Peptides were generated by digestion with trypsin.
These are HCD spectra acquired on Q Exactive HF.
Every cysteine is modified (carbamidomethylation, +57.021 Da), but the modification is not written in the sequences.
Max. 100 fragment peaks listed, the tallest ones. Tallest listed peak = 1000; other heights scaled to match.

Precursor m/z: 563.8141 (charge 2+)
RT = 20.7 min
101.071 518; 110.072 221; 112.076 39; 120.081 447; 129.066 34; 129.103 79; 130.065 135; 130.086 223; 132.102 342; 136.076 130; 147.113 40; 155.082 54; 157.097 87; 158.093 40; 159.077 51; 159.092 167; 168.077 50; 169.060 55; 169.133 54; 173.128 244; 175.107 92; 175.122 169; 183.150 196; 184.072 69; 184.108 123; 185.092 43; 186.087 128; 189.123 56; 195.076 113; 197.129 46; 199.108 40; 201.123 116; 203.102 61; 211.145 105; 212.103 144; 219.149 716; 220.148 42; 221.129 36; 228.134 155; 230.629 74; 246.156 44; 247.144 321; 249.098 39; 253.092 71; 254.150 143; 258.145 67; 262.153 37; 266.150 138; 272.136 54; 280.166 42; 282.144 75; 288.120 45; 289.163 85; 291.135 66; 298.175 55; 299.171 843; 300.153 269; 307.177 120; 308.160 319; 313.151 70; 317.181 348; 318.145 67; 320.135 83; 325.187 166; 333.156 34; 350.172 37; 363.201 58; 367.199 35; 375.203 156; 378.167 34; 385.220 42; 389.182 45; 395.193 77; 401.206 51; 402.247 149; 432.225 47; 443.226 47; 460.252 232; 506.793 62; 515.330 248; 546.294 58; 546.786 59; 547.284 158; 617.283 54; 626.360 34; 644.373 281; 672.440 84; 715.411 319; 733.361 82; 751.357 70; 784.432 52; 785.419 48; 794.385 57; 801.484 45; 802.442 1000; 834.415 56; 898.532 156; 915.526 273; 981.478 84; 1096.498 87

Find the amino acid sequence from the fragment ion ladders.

The precursor sits at m/z 563.8141 with charge 2+, so the neutral mass is 1125.614 Da.

Reading from the C-terminal end, the y series starts at water plus a proton (19.018):
y1 175.122: +156.104 = R
y2 289.163: +114.041 = N
y3 402.247: +113.084 = L/I
y4 515.330: +113.083 = L/I
y5 644.373: +129.043 = E
y6 715.411: +71.038 = A
y7 802.442: +87.031 = S
y8 915.526: +113.084 = L/I
Subtracting the last y ion from MH+: 211.09 = maybe N + P; order not shown

From a start of one proton (1.007), the b ions read from the N-terminal end:
b2 212.103: +211.096 = maybe N + P; order not shown
b3 325.187: +113.084 = L/I

That gives <211.096>LSAELLNR; these steps do not settle the rest. Leu and Ile weigh the same, so both are written L.

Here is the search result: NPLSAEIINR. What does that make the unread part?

211.096 Da is NP, whose residues add up to 211.096.
Whole peptide: calculated 1125.614 Da, measured 1125.614.

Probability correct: 99%
Peaks accounted for: y7 (802.442), b3-NH3 (308.160), y6 (715.411), y5 (644.373), y8 (915.526), y4 (515.330), y1 (175.122), b3 (325.187), y3 (402.247), b2 (212.103), a2 (184.108), b3-H2O (307.177), b2-NH3 (195.076), y2 (289.163), b4-NH3 (395.193), y9++ (506.793), int PLS (298.175), y2-NH3 (272.136), y7-H2O (784.432), int LSAE (401.206), y7-NH3 (785.419), int SAE (288.120), y3-NH3 (385.220), int PLS-H2O (280.166), y1-NH3 (158.093), y5-H2O (626.360)